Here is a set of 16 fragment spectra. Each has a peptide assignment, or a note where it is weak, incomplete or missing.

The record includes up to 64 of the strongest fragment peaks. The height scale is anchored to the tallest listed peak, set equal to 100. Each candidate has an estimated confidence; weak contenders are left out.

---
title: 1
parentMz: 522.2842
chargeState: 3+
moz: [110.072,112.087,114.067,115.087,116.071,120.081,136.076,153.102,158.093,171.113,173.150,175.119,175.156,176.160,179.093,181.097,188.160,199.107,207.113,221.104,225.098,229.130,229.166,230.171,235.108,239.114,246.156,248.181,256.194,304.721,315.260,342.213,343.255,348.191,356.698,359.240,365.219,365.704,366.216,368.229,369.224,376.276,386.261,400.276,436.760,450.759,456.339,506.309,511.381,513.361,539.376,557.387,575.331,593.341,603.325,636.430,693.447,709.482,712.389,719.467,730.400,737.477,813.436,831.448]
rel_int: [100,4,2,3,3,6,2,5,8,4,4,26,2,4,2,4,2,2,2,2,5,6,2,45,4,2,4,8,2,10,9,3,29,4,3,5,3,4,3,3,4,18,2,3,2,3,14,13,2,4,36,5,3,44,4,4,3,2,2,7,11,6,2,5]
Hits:
#1 (+229.16)-LLT(+79.97)PTHSFLAR (confidence 0.95)
Share of listed intensity explained: 78%
Cleavages seen: 9 of 10
Annotated peaks:
immonium H	110.072
immonium R-NH3	112.087
immonium F	120.081
y(1)-NH3	158.093
internal-PT-CO	171.113
y(1)	175.119
internal-PT-H2O	181.097
internal-PT	199.107
internal-SF-CO	207.113
internal-TH-H2O	221.104
internal-HS	225.098
y(2)-NH3	229.130
whole tag	230.171
internal-SF	235.108
internal-TH	239.114
y(2)	246.156
a(1)	315.260
y(3)-NH3	342.213
b(1)	343.255
internal-SFL	348.191
y(6)-H2O++	356.698
y(3)	359.240
y(6)++	365.704
b(2)	456.339
y(4)	506.309
b(3)-H3PO4	539.376
y(5)-H2O	575.331
y(5)	593.341
b(4)-H3PO4	636.430
y(6)-H2O	712.389
y(6)	730.400
b(5)-H3PO4	737.477
y(7)-H2O	813.436
y(7)	831.448

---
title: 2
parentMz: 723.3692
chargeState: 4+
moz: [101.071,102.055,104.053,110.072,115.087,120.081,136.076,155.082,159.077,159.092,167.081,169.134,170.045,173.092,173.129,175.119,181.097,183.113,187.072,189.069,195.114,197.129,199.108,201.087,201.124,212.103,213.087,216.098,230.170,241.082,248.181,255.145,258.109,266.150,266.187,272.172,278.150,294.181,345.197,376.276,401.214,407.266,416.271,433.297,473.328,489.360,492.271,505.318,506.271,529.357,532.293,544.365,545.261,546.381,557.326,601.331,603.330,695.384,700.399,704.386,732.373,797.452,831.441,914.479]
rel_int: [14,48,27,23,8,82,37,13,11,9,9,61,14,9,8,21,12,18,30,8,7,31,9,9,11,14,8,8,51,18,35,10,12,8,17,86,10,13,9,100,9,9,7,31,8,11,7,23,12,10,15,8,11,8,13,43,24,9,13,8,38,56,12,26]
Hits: unidentified

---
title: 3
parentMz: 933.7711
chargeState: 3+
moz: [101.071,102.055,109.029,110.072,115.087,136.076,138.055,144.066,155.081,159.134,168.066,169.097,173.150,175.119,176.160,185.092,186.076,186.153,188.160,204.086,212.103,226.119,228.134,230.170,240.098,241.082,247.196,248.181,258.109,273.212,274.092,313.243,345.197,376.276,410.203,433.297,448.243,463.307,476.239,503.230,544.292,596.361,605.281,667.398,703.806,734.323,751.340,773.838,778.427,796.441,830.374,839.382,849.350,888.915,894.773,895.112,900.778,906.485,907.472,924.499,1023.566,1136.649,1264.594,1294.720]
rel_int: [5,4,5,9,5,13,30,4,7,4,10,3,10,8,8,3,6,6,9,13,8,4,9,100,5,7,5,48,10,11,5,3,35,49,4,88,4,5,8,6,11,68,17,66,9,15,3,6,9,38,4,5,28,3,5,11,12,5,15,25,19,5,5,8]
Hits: unidentified

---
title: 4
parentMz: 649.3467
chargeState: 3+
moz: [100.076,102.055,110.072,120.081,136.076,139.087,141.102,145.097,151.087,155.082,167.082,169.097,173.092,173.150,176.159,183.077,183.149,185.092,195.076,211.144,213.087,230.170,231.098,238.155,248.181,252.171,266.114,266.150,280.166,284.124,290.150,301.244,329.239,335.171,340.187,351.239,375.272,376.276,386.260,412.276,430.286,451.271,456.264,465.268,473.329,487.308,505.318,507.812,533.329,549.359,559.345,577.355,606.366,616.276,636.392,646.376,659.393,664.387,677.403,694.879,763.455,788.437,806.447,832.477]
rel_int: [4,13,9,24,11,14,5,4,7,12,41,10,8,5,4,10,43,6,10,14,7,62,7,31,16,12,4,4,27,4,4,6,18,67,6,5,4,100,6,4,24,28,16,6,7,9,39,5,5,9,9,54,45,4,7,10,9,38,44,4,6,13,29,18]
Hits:
#1 (+229.16)-VTFSVS(+79.97)PIEATEK(+229.16) (confidence 0.99)
Share of listed intensity explained: 64%
Cleavages seen: 10 of 12
Annotated peaks:
immonium E	102.055
immonium F	120.081
internal-AT-CO	145.097
internal-AT-H2O	155.082
internal-AT	173.092
internal-PI-CO	183.149
internal-PI	211.144
internal-TE-H2O	213.087
whole tag	230.170
internal-TE	231.098
a(1)	301.244
b(1)	329.239
internal-PIE	340.187
y(1)	376.276
b(2)-H2O	412.276
b(2)	430.286
y(2)-H2O	487.308
y(2)	505.318
a(3)	549.359
b(3)-H2O	559.345
b(3)	577.355
y(3)	606.366
a(4)	636.392
b(4)-H2O	646.376
y(4)-H2O	659.393
b(4)	664.387
y(4)	677.403
b(5)	763.455
y(5)-H2O	788.437
y(5)	806.447
b(6)-H3PO4	832.477

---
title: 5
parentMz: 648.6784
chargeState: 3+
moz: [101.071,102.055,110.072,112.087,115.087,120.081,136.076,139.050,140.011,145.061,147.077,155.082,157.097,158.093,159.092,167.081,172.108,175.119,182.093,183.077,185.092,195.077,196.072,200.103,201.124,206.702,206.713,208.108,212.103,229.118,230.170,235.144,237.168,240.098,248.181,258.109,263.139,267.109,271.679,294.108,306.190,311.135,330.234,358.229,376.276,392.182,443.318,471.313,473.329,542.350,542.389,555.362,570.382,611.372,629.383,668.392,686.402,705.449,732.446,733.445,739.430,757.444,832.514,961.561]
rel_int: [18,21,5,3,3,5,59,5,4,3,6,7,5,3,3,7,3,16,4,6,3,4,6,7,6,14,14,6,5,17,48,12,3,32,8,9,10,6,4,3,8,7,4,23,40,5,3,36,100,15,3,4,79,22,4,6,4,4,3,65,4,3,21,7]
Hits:
#1 (+229.16)-QLVYVEQAGSS(+79.97)PK(+229.16) (confidence 0.98)
Share of listed intensity explained: 76%
Cleavages seen: 8 of 12
Annotated peaks:
immonium Q	101.071
immonium E	102.055
immonium Y	136.076
internal-GS	145.061
internal-QA-CO	172.108
internal-QA	200.103
internal-VE-CO	201.124
internal-VE	229.118
whole tag	230.170
internal-VY-CO	235.144
y(2)++	237.168
internal-EQ-H2O	240.098
internal-EQ	258.109
internal-VY	263.139
y(3)-H3PO4++	271.679
a(1)	330.234
b(1)	358.229
y(1)	376.276
internal-YVE	392.182
a(2)	443.318
b(2)	471.313
y(2)	473.329
y(3)-H3PO4	542.350
a(3)	542.389
b(3)	570.382
y(4)-H3PO4	629.383
y(5)-H3PO4	686.402
a(4)	705.449
b(4)	733.445
y(6)-H3PO4	757.444
b(5)	832.514
b(6)	961.561

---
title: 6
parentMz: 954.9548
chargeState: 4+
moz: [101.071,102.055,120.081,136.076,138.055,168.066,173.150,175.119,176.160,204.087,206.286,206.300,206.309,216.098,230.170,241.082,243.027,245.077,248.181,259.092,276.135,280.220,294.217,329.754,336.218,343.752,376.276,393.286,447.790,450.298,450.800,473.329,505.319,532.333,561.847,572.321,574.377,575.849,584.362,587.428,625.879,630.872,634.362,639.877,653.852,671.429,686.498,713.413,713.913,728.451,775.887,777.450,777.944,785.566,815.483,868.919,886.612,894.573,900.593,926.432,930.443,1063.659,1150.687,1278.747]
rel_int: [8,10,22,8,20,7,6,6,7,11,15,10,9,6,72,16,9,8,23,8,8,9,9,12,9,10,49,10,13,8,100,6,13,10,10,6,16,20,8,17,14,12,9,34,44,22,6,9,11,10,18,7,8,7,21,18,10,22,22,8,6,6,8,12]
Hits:
#1 (+229.16)-K(+229.16)VVDYSQFQES(+79.97)DDADEDYGRDSGPPTK(+229.16) isolated at M+1 (confidence 0.99)
Share of listed intensity explained: 69%
Cleavages seen: 18 of 26
Annotated peaks:
immonium Q	101.071
immonium E	102.055
immonium F	120.081
immonium Y	136.076
internal-SQ	216.098
whole tag	230.170
internal-DE	245.077
internal-QF	276.135
b(1)++	294.217
y(4)++	336.218
b(2)++	343.752
y(1)	376.276
b(3)++	393.286
b(4)++	450.800
b(5)++	532.333
y(9)++	572.321
y(3)	574.377
b(6)++	575.849
b(1)	587.428
b(7)-H2O++	630.872
b(7)++	639.877
y(10)++	653.852
y(4)	671.429
b(2)	686.498
b(8)++	713.413
b(8)++ isotope	713.913
y(5)	728.451
y(12)++	775.887
b(3)	785.566
y(6)	815.483
y(14)++	868.919
b(4)	900.593
y(15)++	926.432
b(5)	1063.659
b(6)	1150.687
b(7)	1278.747

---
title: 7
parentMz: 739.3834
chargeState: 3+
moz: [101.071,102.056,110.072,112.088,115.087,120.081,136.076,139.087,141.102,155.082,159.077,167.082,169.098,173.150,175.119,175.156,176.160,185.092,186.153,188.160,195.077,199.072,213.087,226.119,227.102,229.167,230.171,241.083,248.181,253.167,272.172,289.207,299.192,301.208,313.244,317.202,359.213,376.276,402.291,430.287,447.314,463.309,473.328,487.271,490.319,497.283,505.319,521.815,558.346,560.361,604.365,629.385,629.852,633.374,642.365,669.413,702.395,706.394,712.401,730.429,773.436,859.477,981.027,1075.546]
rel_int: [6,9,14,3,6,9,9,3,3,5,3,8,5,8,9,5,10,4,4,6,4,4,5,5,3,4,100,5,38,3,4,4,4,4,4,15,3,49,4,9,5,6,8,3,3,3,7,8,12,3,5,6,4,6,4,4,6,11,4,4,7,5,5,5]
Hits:
#1 (+229.16)-SLQATESELRAS(+79.97)QEK(+229.16) isolated at M+1 (confidence 0.99)
Share of listed intensity explained: 53%
Cleavages seen: 10 of 14
Annotated peaks:
immonium Q	101.071
immonium E	102.056
immonium R-NH3	112.088
whole tag	230.171
y(2)++	253.167
a(1)	289.207
b(1)	317.202
y(1)	376.276
a(2)	402.291
b(2)	430.287
y(2)	505.319
y(7)-H3PO4++	521.815
b(3)	558.346
b(4)	629.385
y(9)-H3PO4++	629.852
y(3)	633.374
y(4)-H3PO4	702.395
parent-H3PO4+++	706.394
b(5)	730.429
y(5)-H3PO4	773.436
b(6)	859.477
b(8)	1075.546

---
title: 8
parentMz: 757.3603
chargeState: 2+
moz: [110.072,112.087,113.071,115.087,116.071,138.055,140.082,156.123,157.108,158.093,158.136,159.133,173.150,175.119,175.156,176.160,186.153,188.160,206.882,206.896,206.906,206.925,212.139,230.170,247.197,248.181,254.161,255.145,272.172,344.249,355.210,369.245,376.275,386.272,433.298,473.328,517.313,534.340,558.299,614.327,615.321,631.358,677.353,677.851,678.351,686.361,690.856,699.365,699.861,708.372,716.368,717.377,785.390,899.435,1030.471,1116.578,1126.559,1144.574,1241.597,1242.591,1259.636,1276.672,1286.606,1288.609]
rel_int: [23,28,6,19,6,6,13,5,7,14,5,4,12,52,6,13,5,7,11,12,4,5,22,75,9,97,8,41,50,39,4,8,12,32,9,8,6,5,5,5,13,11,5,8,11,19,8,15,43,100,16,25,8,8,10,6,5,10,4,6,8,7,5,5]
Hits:
#1 (+229.16)-RMNS(+79.97)TGGQTPR (confidence 0.90)
Share of listed intensity explained: 47%
Cleavages seen: 8 of 10
Annotated peaks:
immonium R-NH3	112.087
y(1)-H2O	157.108
y(1)-NH3	158.093
y(1)	175.119
whole tag	230.170
y(2)-H2O	254.161
y(2)-NH3	255.145
y(2)	272.172
y(3)-H2O	355.210
b(1)	386.272
b(2)	517.313
y(5)	558.299
b(3)-NH3	614.327
y(6)	615.321
b(3)	631.358
parent-H3PO4++	708.372
y(7)	716.368
y(8)-H3PO4	785.390
y(10)-H3PO4	1030.471
b(9)-H3PO4	1144.574

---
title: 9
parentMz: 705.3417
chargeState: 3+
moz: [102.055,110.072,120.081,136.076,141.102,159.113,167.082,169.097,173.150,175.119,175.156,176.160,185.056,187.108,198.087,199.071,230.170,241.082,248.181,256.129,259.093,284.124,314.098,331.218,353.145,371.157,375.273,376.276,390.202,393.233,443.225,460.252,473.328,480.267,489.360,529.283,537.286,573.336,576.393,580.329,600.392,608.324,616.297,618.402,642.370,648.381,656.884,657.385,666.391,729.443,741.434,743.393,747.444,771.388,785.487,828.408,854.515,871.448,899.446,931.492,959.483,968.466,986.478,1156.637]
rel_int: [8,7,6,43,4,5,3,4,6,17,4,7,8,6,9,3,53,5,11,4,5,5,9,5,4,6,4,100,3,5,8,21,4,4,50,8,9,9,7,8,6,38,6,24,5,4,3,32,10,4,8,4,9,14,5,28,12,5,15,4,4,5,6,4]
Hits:
#1 (+229.16)-YSGAYGASVS(+79.97)DEELK(+229.16) (confidence 0.95)
#2 (+229.16)-YSGAYGAS(+79.97)VSDEELK(+229.16) (confidence 0.05)
Share of listed intensity explained: 63%
Cleavages seen: 12 of 14
Annotated peaks for the first candidate:
immonium E	102.055
immonium Y	136.076
internal-SV-CO	159.113
internal-SV-H2O	169.097
internal-SV	187.108
whole tag	230.170
internal-EE-H2O	241.082
internal-EE	259.093
y(1)	376.276
b(1)	393.233
b(2)	480.267
y(2)	489.360
b(3)	537.286
a(4)	580.329
y(3)-H2O	600.392
b(4)	608.324
y(3)	618.402
y(4)-H2O	729.443
a(5)	743.393
y(4)	747.444
b(5)	771.388
b(6)	828.408
a(7)	871.448
b(7)	899.446
y(6)-H3PO4	931.492
b(8)-H2O	968.466
b(8)	986.478

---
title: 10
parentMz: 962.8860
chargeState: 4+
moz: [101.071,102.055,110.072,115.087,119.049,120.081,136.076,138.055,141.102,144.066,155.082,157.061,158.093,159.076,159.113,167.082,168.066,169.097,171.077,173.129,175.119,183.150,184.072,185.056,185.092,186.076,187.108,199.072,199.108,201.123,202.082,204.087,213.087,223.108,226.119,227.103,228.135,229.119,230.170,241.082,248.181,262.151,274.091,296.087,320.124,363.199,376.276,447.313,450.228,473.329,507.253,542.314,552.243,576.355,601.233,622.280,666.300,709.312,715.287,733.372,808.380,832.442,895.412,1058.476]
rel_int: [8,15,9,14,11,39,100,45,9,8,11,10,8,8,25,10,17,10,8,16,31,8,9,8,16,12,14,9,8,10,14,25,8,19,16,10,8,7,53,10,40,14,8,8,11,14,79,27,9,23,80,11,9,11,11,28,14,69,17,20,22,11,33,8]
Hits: unassigned

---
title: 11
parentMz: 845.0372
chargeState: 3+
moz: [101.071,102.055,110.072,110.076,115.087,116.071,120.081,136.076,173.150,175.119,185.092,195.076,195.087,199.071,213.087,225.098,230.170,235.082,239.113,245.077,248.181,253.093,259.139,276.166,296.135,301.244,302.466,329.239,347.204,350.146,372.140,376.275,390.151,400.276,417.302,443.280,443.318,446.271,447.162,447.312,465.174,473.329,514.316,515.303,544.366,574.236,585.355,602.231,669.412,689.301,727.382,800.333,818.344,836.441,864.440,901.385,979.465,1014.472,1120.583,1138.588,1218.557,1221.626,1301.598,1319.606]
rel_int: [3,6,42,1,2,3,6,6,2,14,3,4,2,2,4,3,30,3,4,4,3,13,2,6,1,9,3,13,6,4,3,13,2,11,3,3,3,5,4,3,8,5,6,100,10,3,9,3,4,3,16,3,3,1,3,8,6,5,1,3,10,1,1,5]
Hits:
#1 (+229.16)-VADPDHDHTGFLT(+79.97)EY(+79.97)VATR (confidence 0.99)
Share of listed intensity explained: 77%
Cleavages seen: 12 of 18
Annotated peaks:
immonium E	102.055
immonium H	110.072
immonium F	120.081
immonium Y	136.076
y(1)	175.119
internal-DP-CO	185.092
internal-DP	213.087
internal-DH-CO	225.098
whole tag	230.170
internal-HT	239.113
internal-DH	253.093
y(2)-NH3	259.139
y(2)	276.166
internal-HTG	296.135
a(1)	301.244
b(1)	329.239
y(3)	347.204
internal-PDH	350.146
internal-HDH	390.151
b(2)	400.276
y(4)	446.271
internal-DPDH	465.174
b(3)	515.303
internal-PDHDH	602.231
y(5)	689.301
b(5)	727.382
y(6)-H2O	800.333
y(6)	818.344
a(6)	836.441
b(6)	864.440
y(7)-H3PO4	901.385
b(7)	979.465
y(8)-H3PO4	1014.472
y(10)-H3PO4	1218.557
y(11)-H3PO4	1319.606

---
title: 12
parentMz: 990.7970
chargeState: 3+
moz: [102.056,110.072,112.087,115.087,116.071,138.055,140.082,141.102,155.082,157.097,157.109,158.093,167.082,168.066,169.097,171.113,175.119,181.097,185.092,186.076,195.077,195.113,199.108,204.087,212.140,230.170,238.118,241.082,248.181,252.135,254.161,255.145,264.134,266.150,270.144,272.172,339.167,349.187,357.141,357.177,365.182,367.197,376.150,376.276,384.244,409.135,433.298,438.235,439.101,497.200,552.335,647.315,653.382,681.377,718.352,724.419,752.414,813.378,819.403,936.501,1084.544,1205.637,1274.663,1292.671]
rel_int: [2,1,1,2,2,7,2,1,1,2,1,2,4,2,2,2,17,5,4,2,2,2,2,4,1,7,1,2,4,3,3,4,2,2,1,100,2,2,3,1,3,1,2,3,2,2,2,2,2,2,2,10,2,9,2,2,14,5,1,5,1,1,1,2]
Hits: unidentified

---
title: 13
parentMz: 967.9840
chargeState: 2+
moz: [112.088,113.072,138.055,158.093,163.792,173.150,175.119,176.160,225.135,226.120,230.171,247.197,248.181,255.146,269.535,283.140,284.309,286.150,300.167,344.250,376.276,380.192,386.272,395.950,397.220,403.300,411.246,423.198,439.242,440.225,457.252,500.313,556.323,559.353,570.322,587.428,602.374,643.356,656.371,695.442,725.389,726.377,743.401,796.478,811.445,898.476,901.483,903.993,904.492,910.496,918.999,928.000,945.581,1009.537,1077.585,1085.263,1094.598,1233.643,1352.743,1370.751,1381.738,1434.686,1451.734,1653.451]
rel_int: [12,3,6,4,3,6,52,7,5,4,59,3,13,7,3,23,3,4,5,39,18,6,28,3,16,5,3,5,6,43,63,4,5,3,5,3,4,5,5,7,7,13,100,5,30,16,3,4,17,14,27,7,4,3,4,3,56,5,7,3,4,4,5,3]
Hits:
#1 (+229.16)-RNSSS(+79.97)PVSPASVPGQR (confidence 0.90)
#2 (+229.16)-RNSS(+79.97)SPVSPASVPGQR (confidence 0.05)
Share of listed intensity explained: 68%
Cleavages seen: 9 of 15
Annotated peaks for the first candidate:
immonium R-NH3	112.088
y(1)-NH3	158.093
y(1)	175.119
whole tag	230.171
internal-PGQ	283.140
y(2)-NH3	286.150
b(1)	386.272
y(8)-H2O++	397.220
y(4)-H2O	439.242
y(4)-NH3	440.225
y(4)	457.252
b(2)	500.313
y(5)	556.323
a(3)	559.353
b(3)-NH3	570.322
y(6)	643.356
b(4)-H2O	656.371
b(5)-H3PO4	743.401
y(8)	811.445
y(9)	898.476
parent-H3PO4++	918.999
y(11)	1094.598
y(15)-H3PO4	1451.734

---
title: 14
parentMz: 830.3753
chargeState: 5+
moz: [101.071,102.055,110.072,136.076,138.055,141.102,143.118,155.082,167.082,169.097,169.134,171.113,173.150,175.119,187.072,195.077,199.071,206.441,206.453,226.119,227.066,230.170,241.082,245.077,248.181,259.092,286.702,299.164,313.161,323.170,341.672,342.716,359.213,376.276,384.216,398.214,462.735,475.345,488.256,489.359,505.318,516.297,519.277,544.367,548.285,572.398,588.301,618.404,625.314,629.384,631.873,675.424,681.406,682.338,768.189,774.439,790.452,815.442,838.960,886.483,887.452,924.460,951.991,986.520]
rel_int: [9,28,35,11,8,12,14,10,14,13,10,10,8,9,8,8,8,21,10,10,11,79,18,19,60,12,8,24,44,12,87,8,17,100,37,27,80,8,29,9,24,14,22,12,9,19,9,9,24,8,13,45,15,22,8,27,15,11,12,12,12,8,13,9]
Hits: not identified

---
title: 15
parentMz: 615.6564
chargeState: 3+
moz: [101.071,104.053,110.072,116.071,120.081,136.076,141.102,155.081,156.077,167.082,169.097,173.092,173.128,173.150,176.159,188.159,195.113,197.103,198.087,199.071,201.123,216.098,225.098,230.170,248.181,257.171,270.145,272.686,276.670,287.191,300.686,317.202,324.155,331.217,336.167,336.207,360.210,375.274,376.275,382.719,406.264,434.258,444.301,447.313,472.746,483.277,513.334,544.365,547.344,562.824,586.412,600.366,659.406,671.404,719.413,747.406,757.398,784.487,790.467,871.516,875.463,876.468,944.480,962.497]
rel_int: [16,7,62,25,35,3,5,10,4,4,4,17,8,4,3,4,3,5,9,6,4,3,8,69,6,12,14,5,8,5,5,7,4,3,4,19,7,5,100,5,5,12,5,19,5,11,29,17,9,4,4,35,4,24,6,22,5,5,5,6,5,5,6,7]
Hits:
#1 (+229.16)-GFLS(+79.97)MQSLASHK(+229.16) isolated at M+1 (confidence 0.98)
Share of listed intensity explained: 68%
Cleavages seen: 9 of 11
Annotated peaks:
immonium Q	101.071
immonium M	104.053
immonium H	110.072
immonium F	120.081
internal-SL-CO	173.128
internal-SH-CO	197.103
internal-QS-H2O	198.087
internal-SL	201.123
internal-QS	216.098
internal-SH	225.098
whole tag	230.170
y(2)++	257.171
b(1)	287.191
y(3)++	300.686
y(4)++	336.207
y(1)	376.275
a(2)	406.264
b(2)	434.258
y(2)	513.334
b(3)	547.344
y(3)	600.366
y(4)	671.404
b(5)-H3PO4	747.406
y(5)	784.487
y(6)	871.516
b(6)-H3PO4	875.463
b(6)-H3PO4 isotope	876.468
b(7)-H3PO4	962.497

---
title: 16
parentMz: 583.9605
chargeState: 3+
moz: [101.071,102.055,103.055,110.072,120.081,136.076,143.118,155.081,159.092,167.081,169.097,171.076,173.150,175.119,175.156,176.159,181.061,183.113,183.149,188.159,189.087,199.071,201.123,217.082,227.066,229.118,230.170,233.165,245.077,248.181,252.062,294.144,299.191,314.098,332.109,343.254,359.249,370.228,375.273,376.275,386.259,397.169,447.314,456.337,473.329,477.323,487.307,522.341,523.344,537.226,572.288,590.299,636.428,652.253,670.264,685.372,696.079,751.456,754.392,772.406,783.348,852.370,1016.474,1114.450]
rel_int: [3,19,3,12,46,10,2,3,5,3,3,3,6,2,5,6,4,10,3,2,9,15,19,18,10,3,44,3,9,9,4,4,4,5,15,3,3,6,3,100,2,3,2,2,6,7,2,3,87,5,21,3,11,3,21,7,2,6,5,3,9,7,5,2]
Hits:
#1 (+229.16)-S(+79.97)ASDLSEDLFK(+229.16) (confidence 0.98)
Share of listed intensity explained: 79%
Cleavages seen: 7 of 10
Annotated peaks:
immonium E	102.055
immonium F	120.081
internal-LS-H2O	183.113
internal-SE-CO	189.087
internal-SE-H2O	199.071
internal-LS	201.123
internal-SE	217.082
internal-ED-H2O	227.066
internal-DL	229.118
whole tag	230.170
internal-ED	245.077
internal-SED-H2O	314.098
internal-SED	332.109
y(1)-NH3	359.249
b(2)-H3PO4	370.228
y(1)	376.275
b(1)	397.169
y(2)	523.344
b(3)-H2O	537.226
b(4)-H3PO4	572.288
y(3)	636.428
b(4)-H2O	652.253
b(4)	670.264
b(5)-H3PO4	685.372
y(4)	751.456
b(6)-H3PO4	772.406
b(5)	783.348
b(6)-H2O	852.370
b(8)-H3PO4	1016.474
b(8)	1114.450

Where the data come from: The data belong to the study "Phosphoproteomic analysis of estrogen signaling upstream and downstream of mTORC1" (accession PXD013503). The origin of the sample is Homo sapiens. The study examines how estrogen signaling in breast cancer cells acts upstream and downstream of mTORC1 by comparing phosphoproteomes of cells treated with estrogen alone or with estrogen plus the mTOR inhibitor rapamycin. The samples were TMT-labelled and pooled, and each run holds all conditions mixed. Measurements were performed with Q Exactive as the instrument.